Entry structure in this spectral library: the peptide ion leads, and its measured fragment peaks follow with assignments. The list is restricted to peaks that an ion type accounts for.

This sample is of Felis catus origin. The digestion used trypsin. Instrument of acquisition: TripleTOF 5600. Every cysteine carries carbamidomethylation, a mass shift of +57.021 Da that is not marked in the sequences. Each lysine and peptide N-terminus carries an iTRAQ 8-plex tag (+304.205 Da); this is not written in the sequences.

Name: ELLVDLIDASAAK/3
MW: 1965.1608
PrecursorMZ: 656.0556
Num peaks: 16
305.2122 9 intact tag
434.2569 17 b1
451.3100 36 y1
519.3338 6 a2
522.3527 27 y2
547.3312 37 b2
593.4020 6 y3
632.4302 7 a3
660.4158 44 b3
680.4141 9 y4
751.4601 8 y5
759.4783 20 b4
866.4928 5 y6
874.5179 100 b5
987.5854 18 b6
1215.7034 8 b8
Assignment confidence: 99%